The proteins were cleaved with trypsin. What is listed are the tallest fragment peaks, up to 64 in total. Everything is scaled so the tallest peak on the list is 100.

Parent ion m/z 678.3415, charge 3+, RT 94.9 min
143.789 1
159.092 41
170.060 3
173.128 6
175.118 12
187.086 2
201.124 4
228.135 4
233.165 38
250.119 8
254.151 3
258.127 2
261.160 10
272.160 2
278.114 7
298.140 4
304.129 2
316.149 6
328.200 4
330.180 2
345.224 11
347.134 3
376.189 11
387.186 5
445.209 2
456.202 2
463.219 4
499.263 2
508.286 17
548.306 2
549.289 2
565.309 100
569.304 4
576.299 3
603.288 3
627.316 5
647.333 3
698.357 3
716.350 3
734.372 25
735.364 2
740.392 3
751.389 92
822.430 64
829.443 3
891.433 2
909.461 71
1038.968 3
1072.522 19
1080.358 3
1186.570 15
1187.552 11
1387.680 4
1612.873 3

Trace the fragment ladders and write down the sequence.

With a charge of 3+, the precursor at m/z 678.3415 amounts to 2032.003 Da as a neutral molecule.

y series, reading in from the C-terminus, initial value water plus a proton (19.018):
y1 175.118: +156.100 = R
y3 345.224: +170.106 = maybe A + V, or G + L/I; order not shown
y4 508.286: +163.062 = Y
y5 565.309: +57.023 = G
y6 751.389: +186.080 = W
y7 822.430: +71.041 = A
y8 909.461: +87.031 = S
y9 1072.522: +163.061 = Y
y10 1186.570: +114.048 = N
From: last y ion; to: whole peptide (MH+); difference: 846.44 = an unassigned stretch

Stepping through the b ions from the N-terminus, beginning from a proton (1.007):
b2 261.160: +260.153 = maybe F + L/I; order not shown
b3 376.189: +115.029 = D
b4 463.219: +87.030 = S
b5 576.299: +113.080 = L/I
b6 647.333: +71.034 = A
b7 734.372: +87.039 = S

Between the cleavages of b 734.372 and y 1186.570, by the precursor mass: 113.08 = L/I

Result: <260.153>DSLASLNYSAWGY<170.106>R, incomplete where a mass is shown. Leu and Ile weigh the same, so both are written L.

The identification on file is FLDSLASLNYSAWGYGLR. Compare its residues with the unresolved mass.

260.153: FL, 260.152 by calculation
170.106: GL, 170.106 by calculation
The peptide's calculated mass is 2032.005 Da.

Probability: 0.99
Peak assignments: 159.092 is imm(W), 173.128 is int SL-CO, 175.118 is y1+, 201.124 is int SL, 228.135 is int LN, 233.165 is a2+, 250.119 is int NY-CO, 254.151 is int SLA-H2O, 261.160 is b2+, 272.160 is int SLA, 278.114 is int NY, 298.140 is int LDS-H2O, 316.149 is int LDS, 328.200 is y3-NH3+, 345.224 is y3+, 376.189 is b3+, 387.186 is int DSLA, 445.209 is b4-H2O+, 463.219 is b4+, 508.286 is y4+, 548.306 is a5+, 565.309 is y5+, 576.299 is b5+, 647.333 is b6+, 716.350 is b7-H2O+, 734.372 is b7+, 751.389 is y6+, 822.430 is y7+, 829.443 is b8-H2O+, 891.433 is y8-H2O+, 909.461 is y8+, 1072.522 is y9+, 1186.570 is y10+